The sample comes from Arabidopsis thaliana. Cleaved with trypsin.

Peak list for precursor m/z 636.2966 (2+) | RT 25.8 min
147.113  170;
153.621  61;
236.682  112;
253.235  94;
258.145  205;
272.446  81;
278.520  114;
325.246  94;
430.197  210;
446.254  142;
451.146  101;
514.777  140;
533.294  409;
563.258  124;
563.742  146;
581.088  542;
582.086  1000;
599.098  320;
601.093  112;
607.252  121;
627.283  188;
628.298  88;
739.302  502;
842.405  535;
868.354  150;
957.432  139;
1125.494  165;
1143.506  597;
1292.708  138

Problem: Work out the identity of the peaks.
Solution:
147.113 y1 +K
446.254 y4 +GLE
533.294 y5 +S
842.405 y8 +GHD
957.432 y9 +D
1143.506 y11 +GE
430.197 b4
739.302 b7 +GHD
1125.494 b11
258.145 y2-H2O
563.742 y11-NH3(2+)
607.252 b6-NH3
627.283 precursor-H2O(2+)

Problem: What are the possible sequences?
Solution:
1) KGEDGHDSGLEK, 99%

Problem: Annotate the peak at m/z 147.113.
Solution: The identity of the m/z 147.113 peak is y1: the last residue (K), charge 1+.